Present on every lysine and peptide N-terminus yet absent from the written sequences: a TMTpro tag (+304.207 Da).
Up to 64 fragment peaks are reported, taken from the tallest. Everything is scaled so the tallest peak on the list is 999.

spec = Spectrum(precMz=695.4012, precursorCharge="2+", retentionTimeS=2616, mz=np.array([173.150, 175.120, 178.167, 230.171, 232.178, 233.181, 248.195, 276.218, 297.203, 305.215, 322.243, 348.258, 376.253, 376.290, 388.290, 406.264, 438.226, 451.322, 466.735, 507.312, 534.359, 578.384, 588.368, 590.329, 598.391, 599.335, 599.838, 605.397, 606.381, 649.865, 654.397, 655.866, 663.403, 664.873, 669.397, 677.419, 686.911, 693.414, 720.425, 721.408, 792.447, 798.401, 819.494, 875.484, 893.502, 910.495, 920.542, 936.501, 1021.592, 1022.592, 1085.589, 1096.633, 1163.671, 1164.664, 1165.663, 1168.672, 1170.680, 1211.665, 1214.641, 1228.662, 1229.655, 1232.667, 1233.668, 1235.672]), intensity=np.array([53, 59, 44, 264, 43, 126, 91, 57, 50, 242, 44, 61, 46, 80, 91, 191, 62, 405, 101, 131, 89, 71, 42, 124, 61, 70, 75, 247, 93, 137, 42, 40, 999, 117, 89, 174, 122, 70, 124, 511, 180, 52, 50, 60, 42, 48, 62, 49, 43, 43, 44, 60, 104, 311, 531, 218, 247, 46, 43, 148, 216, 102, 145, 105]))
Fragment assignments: 451.322 y1; 669.397 y3; 406.264 b1; 507.312 b2; 606.381 b3; 721.408 b4; 792.447 b5; 534.359 y2-CH4SO; 605.397 y3-CH4SO; 720.425 y4-CH4SO; 819.494 y5-CH4SO; 920.542 y6-CH4SO; 588.368 b3-H2O; 875.484 b6-CH4SO; 578.384 a3; 693.414 a4; 663.403 prec-CH4SO++; 305.215 cleaved tag
Proposed peptide: TTVDAM[Oxidation]K
Match probability: 0.99
Modifications: oxidation on M6
Elemental formula: C47[13C]14H106N10[15N]4O19S
Share of listed intensity explained: 43%
Organism: Mus musculus
Observed mass: 1388.788 Da

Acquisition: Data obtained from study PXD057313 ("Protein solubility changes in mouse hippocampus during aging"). Origin (species): Mus musculus. Recorded for this sample: run type: fraction series; material: hippocampus; fraction: 40. Enzyme: trypsin. Instrument used: Orbitrap Exploris 480. Fragmentation used: HCD.